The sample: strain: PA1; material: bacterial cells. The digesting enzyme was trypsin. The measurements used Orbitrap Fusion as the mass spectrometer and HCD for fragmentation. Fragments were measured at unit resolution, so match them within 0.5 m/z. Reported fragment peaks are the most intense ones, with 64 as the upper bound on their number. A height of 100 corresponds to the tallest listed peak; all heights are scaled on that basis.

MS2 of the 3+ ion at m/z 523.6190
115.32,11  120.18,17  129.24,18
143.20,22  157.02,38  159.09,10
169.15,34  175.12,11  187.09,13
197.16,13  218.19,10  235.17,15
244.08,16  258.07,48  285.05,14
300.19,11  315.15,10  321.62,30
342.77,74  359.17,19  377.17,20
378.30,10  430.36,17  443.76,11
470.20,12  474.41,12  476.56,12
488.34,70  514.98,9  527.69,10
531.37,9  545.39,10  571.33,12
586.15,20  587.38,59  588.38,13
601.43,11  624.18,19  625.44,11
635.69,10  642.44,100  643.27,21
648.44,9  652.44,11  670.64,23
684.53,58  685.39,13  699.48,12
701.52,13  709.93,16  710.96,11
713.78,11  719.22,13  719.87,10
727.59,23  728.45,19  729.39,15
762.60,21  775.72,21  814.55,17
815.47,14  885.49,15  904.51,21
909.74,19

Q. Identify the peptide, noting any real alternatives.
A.
- LWKAEADAPVELAR - 0.99

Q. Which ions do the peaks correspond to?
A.
m/z 175.12: y1 +R
m/z 359.17: y3 +LA
m/z 488.34: y4 +E
m/z 587.38: y5 +V
m/z 684.53: y6 +P
m/z 342.77: y6^2+
m/z 571.33: y11^2+
m/z 635.69: y12^2+ +K
m/z 300.19: b2 +LW
m/z 699.48: b6
m/z 814.55: b7 +D
m/z 885.49: b8 +A
m/z 157.02: y1-H2O
m/z 159.09: imm(W)
m/z 588.38: y5 iso1
m/z 685.39: y6 iso1

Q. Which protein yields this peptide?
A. Alpha-1,4 glucan phosphorylase (KEC54_11605, A0AAX3WPY8), residues 265 to 278; the same sequence is also encoded elsewhere (other genes: 2).

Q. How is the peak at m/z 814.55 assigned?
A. What appears at m/z 814.55 is b7, namely the first 7 residues (LWKAEAD), charge 1+.

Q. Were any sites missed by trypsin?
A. 1, after K3.